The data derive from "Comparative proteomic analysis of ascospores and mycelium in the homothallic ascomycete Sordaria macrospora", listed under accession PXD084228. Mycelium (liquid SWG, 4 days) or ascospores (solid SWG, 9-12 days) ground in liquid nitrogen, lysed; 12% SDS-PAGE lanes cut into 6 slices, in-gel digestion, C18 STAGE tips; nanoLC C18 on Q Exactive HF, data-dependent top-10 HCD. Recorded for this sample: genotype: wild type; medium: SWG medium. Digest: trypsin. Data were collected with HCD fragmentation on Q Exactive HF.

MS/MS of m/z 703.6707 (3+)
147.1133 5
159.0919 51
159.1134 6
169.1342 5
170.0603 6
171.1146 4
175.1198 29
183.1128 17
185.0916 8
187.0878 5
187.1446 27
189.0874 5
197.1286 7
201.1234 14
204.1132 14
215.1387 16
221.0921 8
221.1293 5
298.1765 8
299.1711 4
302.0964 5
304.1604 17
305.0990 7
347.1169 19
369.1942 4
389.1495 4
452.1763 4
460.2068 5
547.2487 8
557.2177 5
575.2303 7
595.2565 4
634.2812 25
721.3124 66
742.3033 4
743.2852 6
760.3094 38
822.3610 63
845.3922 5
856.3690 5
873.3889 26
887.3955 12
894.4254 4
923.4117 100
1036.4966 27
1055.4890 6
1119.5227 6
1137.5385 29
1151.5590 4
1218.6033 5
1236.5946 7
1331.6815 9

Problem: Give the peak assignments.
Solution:
* 923.4117 = y8
* 721.3124 = y6
* 822.3610 = y7
* 159.0919 = W immonium
* 760.3094 = b6
* 175.1198 = y1
* 1137.5385 = y10
* 187.1446 = internal-TL-CO
* 1036.4966 = y9
* 873.3889 = b7
* 634.2812 = y5
* 347.1169 = b2
* 183.1128 = internal-VT-H2O
* 304.1604 = y2
* 215.1387 = internal-TL
* 201.1234 = internal-VT
* 1331.6815 = y12-H2O
* 547.2487 = y4
* 575.2303 = b4
* 197.1286 = internal-TL-H2O
* 1236.5946 = y11
* 1055.4890 = b9-H2O
* 743.2852 = b6-NH3
* 1119.5227 = y10-H2O
* 1218.6033 = y11-H2O
* 557.2177 = b4-H2O
* 460.2068 = b3
* 856.3690 = b7-NH3
* 189.0874 = internal-TS
* 299.1711 = internal-QGI
* 742.3033 = b6-H2O
* 389.1495 = internal-C(cam)LD
* 171.1146 = internal-GI

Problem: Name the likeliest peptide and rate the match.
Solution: WC(cam)LDQGIVTLTTSSNEER (99%)

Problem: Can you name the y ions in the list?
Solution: y1, y2, y4, y5, y6, y7, y8, y9, y10 and y11.

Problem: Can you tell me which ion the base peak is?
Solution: Assignment for m/z 923.4117: y8, i.e. the last 8 residues (TTSSNEER), charge 1+.

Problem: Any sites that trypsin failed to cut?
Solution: None.

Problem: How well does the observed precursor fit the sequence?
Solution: Theoretical m/z 703.6688; mass error +2.8 ppm.